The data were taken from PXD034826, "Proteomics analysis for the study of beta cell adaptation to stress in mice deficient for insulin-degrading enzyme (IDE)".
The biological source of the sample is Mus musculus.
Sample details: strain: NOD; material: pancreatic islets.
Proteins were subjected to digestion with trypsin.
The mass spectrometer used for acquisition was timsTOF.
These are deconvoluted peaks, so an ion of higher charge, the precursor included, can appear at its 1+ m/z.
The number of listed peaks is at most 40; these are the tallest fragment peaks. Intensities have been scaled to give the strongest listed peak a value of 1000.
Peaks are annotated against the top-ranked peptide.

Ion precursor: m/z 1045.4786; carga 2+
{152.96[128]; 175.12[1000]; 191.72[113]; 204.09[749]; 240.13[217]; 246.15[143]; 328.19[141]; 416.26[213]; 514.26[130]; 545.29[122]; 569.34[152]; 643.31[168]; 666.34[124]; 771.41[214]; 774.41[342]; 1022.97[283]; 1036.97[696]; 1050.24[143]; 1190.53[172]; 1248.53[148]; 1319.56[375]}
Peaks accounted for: y1 (175.12); b2-NH3 (240.13); y2 (246.15); y3-NH3 (328.19); y4 (416.26); b4 (514.26); y5 (545.29); b5 (643.31); b6 (771.41); p-NH3++ (1036.97); y10 (1190.53); y11 (1319.56)
Matches: {"[Carbamidomethyl]-AKQEEKEEEEEEEAVAR": 0.65}